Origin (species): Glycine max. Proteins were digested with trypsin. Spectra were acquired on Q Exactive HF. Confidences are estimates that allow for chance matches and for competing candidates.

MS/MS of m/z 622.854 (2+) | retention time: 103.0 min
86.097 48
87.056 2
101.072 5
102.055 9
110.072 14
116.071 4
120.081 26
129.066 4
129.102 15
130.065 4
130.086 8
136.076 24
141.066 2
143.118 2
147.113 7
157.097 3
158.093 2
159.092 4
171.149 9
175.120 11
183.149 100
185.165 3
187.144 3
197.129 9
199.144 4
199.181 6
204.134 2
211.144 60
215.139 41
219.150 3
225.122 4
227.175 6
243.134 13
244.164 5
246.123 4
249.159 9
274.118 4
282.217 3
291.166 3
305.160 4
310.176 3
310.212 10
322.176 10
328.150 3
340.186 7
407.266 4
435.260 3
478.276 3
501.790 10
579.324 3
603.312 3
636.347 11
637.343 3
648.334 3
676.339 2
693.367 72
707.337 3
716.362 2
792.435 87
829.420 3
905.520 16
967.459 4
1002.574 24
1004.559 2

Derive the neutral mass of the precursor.
1243.693 Da, the result of (m/z minus 1.00728) times 2.

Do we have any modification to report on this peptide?
No, there is none to report.

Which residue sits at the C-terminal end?
The residue is arginine (R).

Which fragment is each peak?
y1 +R 175.120; y4 +GVF 478.276; y5 +T 579.324; y6 +G 636.347; y7 +G 693.367; y8 +V 792.435; y9 +I 905.520; y10 +P 1002.574; y10^2+ 501.790; b2 +EL 243.134; b3 +P 340.186; y1-NH3 158.093; y2-NH3 305.160; y7-NH3 676.339; b2-H2O 225.122; b3-H2O 322.176; b4-H2O 435.260; a1 102.055; a2 215.139; int VG-CO 129.102; int VG 157.097; int LP-CO 183.149; int LP 211.144; int PIV 310.212; imm L/I 86.097; imm F 120.081

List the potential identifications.
ELPIVGGTGVFR
Confidence: secure

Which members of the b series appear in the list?
b2 and b3.

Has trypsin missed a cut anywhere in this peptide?
No missed cleavages.